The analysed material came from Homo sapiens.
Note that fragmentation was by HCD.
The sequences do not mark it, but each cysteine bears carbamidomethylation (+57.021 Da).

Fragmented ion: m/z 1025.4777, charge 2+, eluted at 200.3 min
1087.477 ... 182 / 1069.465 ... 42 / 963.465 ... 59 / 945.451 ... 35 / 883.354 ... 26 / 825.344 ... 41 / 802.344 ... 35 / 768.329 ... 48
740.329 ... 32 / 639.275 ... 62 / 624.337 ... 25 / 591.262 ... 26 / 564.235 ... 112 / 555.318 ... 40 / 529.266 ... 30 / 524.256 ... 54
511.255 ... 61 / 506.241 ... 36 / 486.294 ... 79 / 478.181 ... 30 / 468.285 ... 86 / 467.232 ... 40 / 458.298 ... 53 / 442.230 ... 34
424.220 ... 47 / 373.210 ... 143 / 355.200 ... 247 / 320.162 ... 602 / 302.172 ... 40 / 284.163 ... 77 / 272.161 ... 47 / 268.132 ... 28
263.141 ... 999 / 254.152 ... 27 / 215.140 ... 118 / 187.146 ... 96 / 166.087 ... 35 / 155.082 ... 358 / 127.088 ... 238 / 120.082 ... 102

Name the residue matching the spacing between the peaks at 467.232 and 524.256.
The spacing of 57.024 matches glycine (G), whose residue mass is 57.021.

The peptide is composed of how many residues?
The peptide is 20 residues long.

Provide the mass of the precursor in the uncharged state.
M = (m/z − 1.00728) × 2 = 2048.941 Da.

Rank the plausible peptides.
TLSAISSSTDPTSYDGFGPF - near certain, 99%

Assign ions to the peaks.
ion	m/z
imm(F)	120.082
int. GP-CO	127.088
int. GP	155.082
y1	166.087
a2	187.146
b2	215.140
int. LSA-H2O	254.152
y2	263.141
int. LSA	272.161
b3-H2O	284.163
b3	302.172
y3	320.162
b4-H2O	355.200
b4	373.210
a5	458.298
y4	467.232
b5-H2O	468.285
b5	486.294
y5	524.256
b6-H2O	555.318
int. PTSYD	564.235
y6	639.275
y7	802.344
b10-H2O	945.451
b10	963.465
y10-H2O	1069.465
y10	1087.477

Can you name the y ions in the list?
y1, y2, y3, y4, y5, y6, y7 and y10.

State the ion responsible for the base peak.
m/z 263.141 is due to y2, that is, the last 2 residues (PF), charge 1+.